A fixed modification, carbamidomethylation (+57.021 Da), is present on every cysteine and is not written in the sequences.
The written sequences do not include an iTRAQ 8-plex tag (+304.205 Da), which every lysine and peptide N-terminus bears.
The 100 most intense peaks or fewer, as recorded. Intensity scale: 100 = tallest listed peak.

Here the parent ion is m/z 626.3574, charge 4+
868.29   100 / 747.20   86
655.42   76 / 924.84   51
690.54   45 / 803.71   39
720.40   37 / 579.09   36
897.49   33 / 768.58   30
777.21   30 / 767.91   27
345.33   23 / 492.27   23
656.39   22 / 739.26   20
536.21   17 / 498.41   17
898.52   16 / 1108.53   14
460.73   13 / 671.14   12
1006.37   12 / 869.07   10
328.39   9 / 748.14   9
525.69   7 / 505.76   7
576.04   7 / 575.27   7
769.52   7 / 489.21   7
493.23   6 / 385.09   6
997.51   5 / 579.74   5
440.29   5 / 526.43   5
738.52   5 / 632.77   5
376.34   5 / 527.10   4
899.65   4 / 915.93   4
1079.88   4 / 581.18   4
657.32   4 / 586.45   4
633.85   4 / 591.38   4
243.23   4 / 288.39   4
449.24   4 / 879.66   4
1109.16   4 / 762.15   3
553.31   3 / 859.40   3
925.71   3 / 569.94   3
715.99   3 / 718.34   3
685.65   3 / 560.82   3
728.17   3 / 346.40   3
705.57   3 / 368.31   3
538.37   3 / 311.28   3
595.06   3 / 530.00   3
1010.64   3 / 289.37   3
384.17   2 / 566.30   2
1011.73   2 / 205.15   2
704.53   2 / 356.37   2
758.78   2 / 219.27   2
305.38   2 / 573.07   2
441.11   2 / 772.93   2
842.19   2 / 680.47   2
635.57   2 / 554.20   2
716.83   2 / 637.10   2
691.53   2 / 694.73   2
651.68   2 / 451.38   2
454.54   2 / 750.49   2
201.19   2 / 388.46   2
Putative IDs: {"AIEKVDDLLELYM[Oxidation]GIR": 0.99}
Chemical formula: C98[13C]14H188N26[15N]2O33S
Calculated mass: 2501.4025 Da
Bond coverage: 9 of 15
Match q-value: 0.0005
Source protein: PDZ domain-containing protein GIPC2 (Gipc2, Q498D9)
Location: 246-261
Observed mass: 2501.400 Da
Residues whose order the peaks leave open: I2-D7, I15-R16
Peak identities: 868.29: b10²⁺, 747.20: b8²⁺, 655.42: y5, 924.84: b11²⁺, 690.54: b7²⁺, 803.71: b9²⁺, 897.49: y7, 768.58: y6, 345.33: y3, 492.27: y4, 656.39: y5 13C, 898.52: y7 13C, 1108.53: b14²⁺, 1006.37: b12²⁺, 328.39: y5²⁺, 769.52: y6 13C, 493.23: y4 13C, 376.34: b1, 288.39: y2, 1010.64: y8

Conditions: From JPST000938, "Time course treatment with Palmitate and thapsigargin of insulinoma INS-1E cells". The analysed material came from Rattus rattus. Recorded for this sample: material: INS-1E insulinoma cells; strain: INS-1E. Protein digestion was performed with trypsin. Mass spectrometer: LTQ Orbitrap Velos. Fragmentation method: CID. Expect fragment mass errors of up to 0.5 m/z.